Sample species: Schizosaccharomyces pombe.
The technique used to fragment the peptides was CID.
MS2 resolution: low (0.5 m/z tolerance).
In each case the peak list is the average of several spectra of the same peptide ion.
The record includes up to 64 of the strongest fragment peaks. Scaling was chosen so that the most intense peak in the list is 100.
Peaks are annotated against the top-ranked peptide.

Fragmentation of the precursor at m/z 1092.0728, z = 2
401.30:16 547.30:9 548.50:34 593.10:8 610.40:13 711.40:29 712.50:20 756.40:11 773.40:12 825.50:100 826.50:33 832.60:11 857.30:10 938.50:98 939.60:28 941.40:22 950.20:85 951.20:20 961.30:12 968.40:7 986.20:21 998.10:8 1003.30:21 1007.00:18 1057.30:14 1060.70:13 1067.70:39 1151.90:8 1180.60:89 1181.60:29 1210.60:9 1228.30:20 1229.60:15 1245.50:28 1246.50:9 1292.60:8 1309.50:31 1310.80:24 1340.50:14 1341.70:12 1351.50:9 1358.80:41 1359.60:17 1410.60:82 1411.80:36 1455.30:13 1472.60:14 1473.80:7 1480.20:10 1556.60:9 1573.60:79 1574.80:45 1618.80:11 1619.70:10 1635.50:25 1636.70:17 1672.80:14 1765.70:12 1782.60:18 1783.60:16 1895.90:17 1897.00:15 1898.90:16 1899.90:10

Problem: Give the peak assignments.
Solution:
y3	401.30
y4	548.50
y5	711.40
y6	825.50
y7	938.50
y8	1067.70
y9	1180.60
y10	1309.50
y11	1410.60
y12	1573.60
y13	1672.80
y15	1898.90
y15++	950.20
b6	610.40
b7	773.40
b9	1003.30
b11	1245.50
b12	1358.80
b13	1472.60
b14	1635.50
b15	1782.60
b16	1895.90
y10-NH3	1292.60
b6-NH3	593.10
b7-NH3	756.40
b8-NH3	857.30
b12-H2O	1340.50
b14-NH3	1618.80
b15-NH3	1765.70
y6 iso1	826.50
y7 iso1	939.60
y9 iso1	1181.60
b11 iso1	1246.50
b12-H2O iso1	1341.70
b14-NH3 iso1	1619.70
b14 iso1	1636.70
b15 iso1	1783.60
b16 iso1	1897.00
y15 iso1	1899.90

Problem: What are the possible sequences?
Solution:
1. GNLPEVYTELEINYFLLR [near certain]

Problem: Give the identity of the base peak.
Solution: It is y6 at m/z 825.50: the last 6 residues (NYFLLR), charge 1+.

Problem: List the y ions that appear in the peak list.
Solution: y3, y4, y5, y6, y7, y8, y9, y10, y11, y12, y13 and y15.

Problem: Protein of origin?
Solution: Eukaryotic translation initiation factor 2 subunit gamma (tif213, Q09130), residues 342 to 359.